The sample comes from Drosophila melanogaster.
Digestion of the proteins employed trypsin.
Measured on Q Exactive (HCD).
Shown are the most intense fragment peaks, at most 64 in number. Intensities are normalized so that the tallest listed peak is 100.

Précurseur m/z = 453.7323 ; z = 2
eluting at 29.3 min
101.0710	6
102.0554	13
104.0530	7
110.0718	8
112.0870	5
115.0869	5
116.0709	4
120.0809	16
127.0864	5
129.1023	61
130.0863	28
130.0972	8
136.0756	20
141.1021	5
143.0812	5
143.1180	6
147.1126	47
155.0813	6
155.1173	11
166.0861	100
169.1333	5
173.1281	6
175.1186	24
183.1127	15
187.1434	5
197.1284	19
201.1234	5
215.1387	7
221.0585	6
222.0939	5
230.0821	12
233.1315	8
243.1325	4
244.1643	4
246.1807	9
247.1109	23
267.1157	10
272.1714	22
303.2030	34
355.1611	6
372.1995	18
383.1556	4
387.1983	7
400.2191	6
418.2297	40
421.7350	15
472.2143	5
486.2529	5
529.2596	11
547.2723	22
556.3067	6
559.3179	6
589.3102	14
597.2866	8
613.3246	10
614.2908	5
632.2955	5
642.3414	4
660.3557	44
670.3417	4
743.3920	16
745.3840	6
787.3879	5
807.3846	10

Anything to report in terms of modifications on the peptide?
Modified: yes (oxidation on M2 and deamidation on N5).

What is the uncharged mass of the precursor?
Neutral mass = 2 × (m/z − 1.00728) = 905.450 Da.

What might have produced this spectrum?
VM[Oxidation]IEN[Deamidated]GVK
Estimated confidence: very strong, 99%
Next best: n/a

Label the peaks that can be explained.
mz,ion
102.0554,imm(E)
104.0530,imm(M)
129.1023,y(1)-H2O
130.0863,y(1)-NH3
147.1126,y(1)
183.1127,b(2)-CH4SO
246.1807,y(2)
247.1109,b(2)
303.2030,y(3)
400.2191,y(4)-H2O
418.2297,y(4)
421.7350,prec-CH4SO++
529.2596,y(5)-H2O
547.2723,y(5)
597.2866,b(6)-CH4SO
642.3414,y(6)-H2O
660.3557,y(6)
743.3920,y(7)-CH4SO
807.3846,y(7)

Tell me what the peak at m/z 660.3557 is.
The ion observed at m/z 660.3557 is y(6). It represents the last 6 residues (IENGVK), charge 1+.

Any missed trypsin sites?
No missed sites.